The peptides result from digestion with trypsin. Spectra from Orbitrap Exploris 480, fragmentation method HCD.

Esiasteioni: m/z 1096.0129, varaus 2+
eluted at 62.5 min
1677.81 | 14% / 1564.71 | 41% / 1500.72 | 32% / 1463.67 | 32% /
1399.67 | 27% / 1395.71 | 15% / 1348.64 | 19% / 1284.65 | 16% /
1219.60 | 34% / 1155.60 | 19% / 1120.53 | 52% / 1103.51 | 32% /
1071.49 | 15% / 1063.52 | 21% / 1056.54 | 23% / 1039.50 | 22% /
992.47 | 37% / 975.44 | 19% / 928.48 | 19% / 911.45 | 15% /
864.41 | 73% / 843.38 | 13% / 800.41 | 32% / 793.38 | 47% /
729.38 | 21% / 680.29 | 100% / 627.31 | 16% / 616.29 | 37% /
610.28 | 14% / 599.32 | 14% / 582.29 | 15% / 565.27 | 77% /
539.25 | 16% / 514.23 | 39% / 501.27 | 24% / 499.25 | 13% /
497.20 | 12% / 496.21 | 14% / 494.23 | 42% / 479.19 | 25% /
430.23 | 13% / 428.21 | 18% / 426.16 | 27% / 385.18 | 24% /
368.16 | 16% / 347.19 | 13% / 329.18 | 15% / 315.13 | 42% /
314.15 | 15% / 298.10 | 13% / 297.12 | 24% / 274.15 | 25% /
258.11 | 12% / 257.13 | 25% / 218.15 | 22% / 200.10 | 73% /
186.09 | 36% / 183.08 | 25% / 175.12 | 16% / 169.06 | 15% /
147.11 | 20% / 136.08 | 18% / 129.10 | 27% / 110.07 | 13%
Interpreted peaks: 129.10: y1-18, 147.11: y1, 183.08: b2-17, 186.09: int(QG), 200.10: b2, 218.15: y2, 257.13: b3, 258.11: int(QE), 297.12: int(GQE-18), 314.15: int(QGQ), 315.13: int(GQE), 329.18: y3-18, 347.19: y3, 368.16: b4-17, 385.18: b4, 428.21: int(GQEL), 430.23: y4-64, 494.23: y4, 496.21: b5-18, 497.20: b5-17, 501.27: y5-64, 514.23: b5, 565.27: y5, 599.32: a6, 610.28: b6-17, 616.29: y6-64, 627.31: b6, 680.29: y6, 729.38: y7-64, 793.38: y7, 800.41: y8-64, 843.38: b8, 864.41: y8, 928.48: y9-64, 975.44: y9-17, 992.47: y9, 1056.54: y10-64, 1071.49: b10, 1103.51: y10-17, 1120.53: y10, 1155.60: y11-64, 1219.60: y11, 1284.65: y12-64, 1348.64: y12, 1399.67: y13-64, 1463.67: y13, 1500.72: y14-64, 1564.71: y14, 1677.81: y15
Match: AQGQELTDEVQQAIDAM(+15.99)EAK
Probability correct: 0.99
Calculated monoisotopic mass: 2190.0110 Da | Precursor mass error: +0.1 ppm | Specificity: one end was not made by the enzyme | Residues whose order the peaks leave open: A1-Q2